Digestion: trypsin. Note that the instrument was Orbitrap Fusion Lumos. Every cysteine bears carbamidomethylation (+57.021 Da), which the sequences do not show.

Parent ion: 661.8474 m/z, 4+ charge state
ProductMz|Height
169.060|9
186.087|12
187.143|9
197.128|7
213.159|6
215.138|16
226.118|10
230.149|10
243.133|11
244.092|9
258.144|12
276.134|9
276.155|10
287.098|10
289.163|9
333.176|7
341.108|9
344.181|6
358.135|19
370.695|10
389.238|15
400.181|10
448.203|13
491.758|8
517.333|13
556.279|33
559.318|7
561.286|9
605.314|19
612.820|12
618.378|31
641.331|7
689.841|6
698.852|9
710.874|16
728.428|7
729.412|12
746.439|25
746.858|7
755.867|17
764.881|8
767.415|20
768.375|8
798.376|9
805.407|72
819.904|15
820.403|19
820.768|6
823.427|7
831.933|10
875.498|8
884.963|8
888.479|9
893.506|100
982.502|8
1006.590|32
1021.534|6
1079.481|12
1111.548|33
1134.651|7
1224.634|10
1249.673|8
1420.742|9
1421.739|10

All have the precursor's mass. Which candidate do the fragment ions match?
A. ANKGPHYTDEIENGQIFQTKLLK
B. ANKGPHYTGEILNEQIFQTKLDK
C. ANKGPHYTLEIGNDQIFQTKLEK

Option: C; peptide: ANKGPHYTLEIGNDQIFQTKLEK.

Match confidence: 99%
Interpreted peaks: 169.060 (b2-NH3), 186.087 (b2), 187.143 (internal-TL-CO), 197.128 (internal-TL-H2O), 215.138 (internal-TL), 226.118 (b5-NH3²⁺), 230.149 (internal-TK), 243.133 (internal-LE), 244.092 (internal-DQ), 258.144 (y2-H2O), 276.134 (internal-FQ), 276.155 (y2), 287.098 (internal-GND), 344.181 (internal-TLE), 358.135 (internal-NDQ), 389.238 (y3), 400.181 (internal-IGND), 491.758 (b9²⁺), 517.333 (y4), 556.279 (b10²⁺), 559.318 (y9-NH3²⁺), 605.314 (b6), 612.820 (b11²⁺), 618.378 (y5), 641.331 (b12²⁺), 689.841 (b13-NH3²⁺), 710.874 (y12²⁺), 728.428 (y6-H2O), 729.412 (y6-NH3), 746.439 (y6), 746.858 (b14-H2O²⁺), 755.867 (b14²⁺), 767.415 (y13²⁺), 768.375 (b7), 823.427 (y14-NH3²⁺), 831.933 (y14²⁺), 875.498 (y7-H2O), 888.479 (y15²⁺), 893.506 (y7), 982.502 (b9), 1006.590 (y8), 1111.548 (b10), 1134.651 (y9), 1224.634 (b11), 1249.673 (y10), 1420.742 (y12), 1421.739 (y12 13C)